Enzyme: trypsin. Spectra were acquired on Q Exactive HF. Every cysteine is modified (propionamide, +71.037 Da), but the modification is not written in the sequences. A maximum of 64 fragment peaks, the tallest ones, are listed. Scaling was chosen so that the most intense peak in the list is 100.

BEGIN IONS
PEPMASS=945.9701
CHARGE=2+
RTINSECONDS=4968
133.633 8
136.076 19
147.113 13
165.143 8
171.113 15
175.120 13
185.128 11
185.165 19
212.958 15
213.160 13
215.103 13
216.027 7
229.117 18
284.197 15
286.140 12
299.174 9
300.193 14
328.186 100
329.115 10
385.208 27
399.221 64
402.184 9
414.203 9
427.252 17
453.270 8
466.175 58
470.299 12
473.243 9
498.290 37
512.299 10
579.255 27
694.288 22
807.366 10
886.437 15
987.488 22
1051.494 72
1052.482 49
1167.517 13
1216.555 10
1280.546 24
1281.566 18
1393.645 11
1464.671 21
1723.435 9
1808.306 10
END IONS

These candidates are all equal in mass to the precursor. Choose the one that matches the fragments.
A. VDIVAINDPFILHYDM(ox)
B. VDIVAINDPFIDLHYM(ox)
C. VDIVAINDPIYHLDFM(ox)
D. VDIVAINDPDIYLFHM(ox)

Option B, VDIVAINDPFIDLHYM(ox).

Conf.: 98%
Labelled peaks: 136.08: immonium Y; 171.11: int VA; 185.13: int AI; 185.17: int IV-CO; 213.16: int IV; 215.10: b2; 229.12: int DI; 284.20: int IVA; 300.19: a3; 328.19: b3; 329.12: y2; 399.22: int DIVA; 427.25: b4; 466.18: y3; 470.30: a5; 498.29: b5; 579.26: y4; 694.29: y5; 807.37: y6; 987.49: y8-CH4SO; 1051.49: y8; 1216.56: y10-CH4SO; 1280.55: y10; 1393.65: y11; 1464.67: y12